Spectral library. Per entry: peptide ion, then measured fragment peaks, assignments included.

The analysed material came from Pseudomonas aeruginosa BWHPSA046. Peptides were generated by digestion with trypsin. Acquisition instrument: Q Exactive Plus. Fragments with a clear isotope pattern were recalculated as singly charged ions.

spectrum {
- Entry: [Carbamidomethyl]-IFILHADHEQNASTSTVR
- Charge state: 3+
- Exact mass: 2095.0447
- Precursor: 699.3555
# Product m/z,intensity,label
145.061,5,
159.092,4,
171.113,10,b1
173.129,15,
175.086,5,
175.119,20,y1
186.086,5,
200.138,6,
201.123,9,
204.134,7,
212.103,5,
228.134,36,
246.157,16,
273.159,5,y5-H2O++
290.187,22,a2
292.133,4,
299.171,10,
299.209,16,
304.127,4,
318.182,14,b2
327.202,6,
375.202,5,
431.265,8,b3
446.242,5,
476.231,8,
503.259,15,
560.279,100,
582.255,5,
589.317,8,
617.302,14,
650.350,8,y6
659.346,52,
689.818,4,
708.322,9,y13++
716.365,6,
721.388,9,y7
750.340,25,
764.399,9,
805.398,9,
822.411,23,
833.396,18,y15++
835.428,6,y8
851.387,50,
879.421,5,
881.446,5,
893.436,6,
955.441,4,
963.476,27,y9
980.421,5,
998.454,60,
1007.494,8,
1023.462,4,
1064.533,12,
1067.510,6,
1069.492,71,
1071.488,5,
1092.530,8,y10
1094.521,8,
1110.519,8,
1196.543,22,
1225.581,6,
1229.586,5,y11
1552.706,42,y14
1778.873,33,y16
}
Certainty: good, 85%

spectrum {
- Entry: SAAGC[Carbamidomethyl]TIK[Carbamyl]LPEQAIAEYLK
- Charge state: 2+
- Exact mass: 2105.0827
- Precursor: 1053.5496
# Product m/z,intensity,label
159.077,2,b2
159.092,2,
175.119,2,
185.165,2,
193.097,2,
212.104,1,b3-H2O
228.135,1,
230.114,2,b3
260.197,2,y2
269.124,2,b4-H2O
287.135,3,b4
289.097,2,int AGC[Carbamidomethyl]
304.163,2,
328.189,3,
355.160,4,int PEQ
421.184,2,
423.260,5,y3
426.197,1,int PEQA
432.208,1,
439.192,3,
447.166,1,b5
452.224,1,
457.205,1,
511.292,1,int K[Carbamyl]LPE
512.195,3,
530.201,4,b6-H2O
539.281,4,int PEQAI
548.214,2,b6
552.294,5,
610.321,2,int PEQAIA
623.341,9,y5
625.274,5,
633.302,2,a7
643.289,8,b7-H2O
661.297,2,b7
678.326,2,
736.427,2,y6
739.361,5,
789.394,3,
797.362,5,
807.464,5,y7
814.393,2,b8-H2O
815.378,4,b8-NH3
832.404,3,b8
874.433,2,
902.459,11,
910.448,3,
917.481,1,
928.459,4,b9-NH3
935.521,3,y8
945.474,2,
1015.506,4,
1055.495,1,
1088.524,2,
1143.606,3,y10-H2O
1161.615,100,y10
1256.646,2,
1274.700,42,y11
1402.792,17,
1428.778,12,y12-NH3
1445.802,11,y12
1515.880,4,
1616.920,3,
2063.080,25,
}
Certainty: good, 90%